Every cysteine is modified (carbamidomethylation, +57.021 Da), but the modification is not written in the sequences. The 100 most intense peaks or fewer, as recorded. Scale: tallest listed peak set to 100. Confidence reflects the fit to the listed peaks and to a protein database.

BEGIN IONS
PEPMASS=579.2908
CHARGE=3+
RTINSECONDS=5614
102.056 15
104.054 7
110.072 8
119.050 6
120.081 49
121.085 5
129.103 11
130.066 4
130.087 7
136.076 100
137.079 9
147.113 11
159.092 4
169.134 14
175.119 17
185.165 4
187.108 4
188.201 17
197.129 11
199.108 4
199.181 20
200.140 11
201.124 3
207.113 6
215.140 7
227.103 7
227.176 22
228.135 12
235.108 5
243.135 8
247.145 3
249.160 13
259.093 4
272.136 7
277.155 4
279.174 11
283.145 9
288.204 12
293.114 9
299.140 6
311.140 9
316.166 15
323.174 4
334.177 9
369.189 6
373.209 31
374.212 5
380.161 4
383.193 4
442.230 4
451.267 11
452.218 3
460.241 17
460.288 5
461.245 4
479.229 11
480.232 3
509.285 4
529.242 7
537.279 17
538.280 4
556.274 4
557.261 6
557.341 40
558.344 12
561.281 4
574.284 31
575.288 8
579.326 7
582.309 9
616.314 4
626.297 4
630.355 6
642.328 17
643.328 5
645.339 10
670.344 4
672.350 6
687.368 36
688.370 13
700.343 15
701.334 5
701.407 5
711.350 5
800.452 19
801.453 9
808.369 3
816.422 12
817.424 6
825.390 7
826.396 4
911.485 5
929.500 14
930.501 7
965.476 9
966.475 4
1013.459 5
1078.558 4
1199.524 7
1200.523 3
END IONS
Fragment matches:
| m/z | ion |
|---|---|
| 147.11 | y1 |
| 373.21 | y3 |
| 187.11 | y3++ |
| 460.24 | y4 |
| 574.28 | y5 |
| 687.37 | y6 |
| 800.45 | y7 |
| 929.50 | y8 |
| 235.11 | b2 |
| 334.18 | b3 |
| 129.10 | y1-H2O |
| 130.09 | y1-NH3 |
| 442.23 | y4-H2O |
| 556.27 | y5-H2O |
| 557.26 | y5-NH3 |
| 670.34 | y6-NH3 |
| 911.49 | y8-H2O |
| 316.17 | b3-H2O |
| 626.30 | b5-H2O |
| 207.11 | a2 |
| 102.06 | imm. E |
| 120.08 | imm. F |
| 136.08 | imm. Y |
| 121.09 | imm. F M+1 |
| 137.08 | imm. Y M+1 |
| 374.21 | y3 M+1 |
| 461.25 | y4 M+1 |
| 575.29 | y5 M+1 |
| 688.37 | y6 M+1 |
| 801.45 | y7 M+1 |
| 930.50 | y8 M+1 |
Sequences that fit:
1. FSVFYYEILNSPEK (0.99)
Mods: none
Formula: C84H118N16O24
Theoretical neutral mass: 1734.8505 Da
Error: +0.0 ppm
Share of listed intensity explained: 45%
Residues whose order the peaks leave open: F1-S2, F4-Y6, P12-E13
Probable second peptide in the scan: LLIPVADGMNEMYLR (3+), giving y1 175.12, b2 227.18, y2 288.20, y3 451.27, y4 582.31, y5 711.35, y6 825.39, y8 1013.46, y10 1199.52

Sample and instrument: The origin of the sample is Homo sapiens. The data were collected using HCD fragmentation.